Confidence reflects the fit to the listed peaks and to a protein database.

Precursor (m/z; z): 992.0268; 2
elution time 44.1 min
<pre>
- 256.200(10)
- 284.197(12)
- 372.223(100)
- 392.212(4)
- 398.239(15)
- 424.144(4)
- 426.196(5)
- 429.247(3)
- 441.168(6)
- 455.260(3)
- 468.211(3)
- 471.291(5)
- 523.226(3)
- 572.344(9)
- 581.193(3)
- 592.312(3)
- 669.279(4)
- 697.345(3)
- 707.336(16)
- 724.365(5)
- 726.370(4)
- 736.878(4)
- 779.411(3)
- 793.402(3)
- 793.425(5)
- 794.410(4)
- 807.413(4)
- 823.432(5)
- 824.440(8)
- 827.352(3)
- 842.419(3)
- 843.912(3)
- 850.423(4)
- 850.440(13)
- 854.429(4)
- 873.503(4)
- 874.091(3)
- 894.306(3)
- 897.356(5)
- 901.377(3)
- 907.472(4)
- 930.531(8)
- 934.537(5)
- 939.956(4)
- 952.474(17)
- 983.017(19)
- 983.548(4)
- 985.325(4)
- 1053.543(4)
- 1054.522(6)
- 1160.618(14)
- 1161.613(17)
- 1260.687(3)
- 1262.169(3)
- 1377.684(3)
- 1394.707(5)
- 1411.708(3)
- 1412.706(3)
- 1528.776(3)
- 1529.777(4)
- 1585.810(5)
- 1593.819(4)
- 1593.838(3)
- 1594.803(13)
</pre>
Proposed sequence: [Carbamidomethyl]-LLNGPGDVETGTSITVPQK
Assignment confidence: 70%
Labelled peaks: 372.223 [y3+] | 471.291 [y4+] | 572.344 [y5+] | 873.503 [y8+] | 930.531 [y9+] | 1160.618 [y11+] | 1528.776 [y15+] | 1585.810 [y16+] | 793.402 [y16++] | 850.423 [y17++] | 284.197 [b2+] | 398.239 [b3+] | 455.260 [b4+] | 724.365 [b7+] | 823.432 [b8+] | 952.474 [b9+] | 1411.708 [b14+] | 592.312 [b6-NH3+] | 707.336 [b7-NH3+] | 1593.819 [b16-H2O+] | 1594.803 [b16-NH3+] | 256.200 [a2+] | 983.017 [precursor-H2O++] | 1161.613 [y11+ 13C] | 1412.706 [b14+ 13C] | 1529.777 [y15+ 13C]

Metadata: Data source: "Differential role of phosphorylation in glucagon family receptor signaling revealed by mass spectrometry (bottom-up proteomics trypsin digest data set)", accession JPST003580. The origin of the sample is Homo sapiens. Sample conditions: strain: FreeStyle 293-F; material: cells; treatment: vehicle (DMSO); time: 10 min. Protein digestion was performed with trypsin.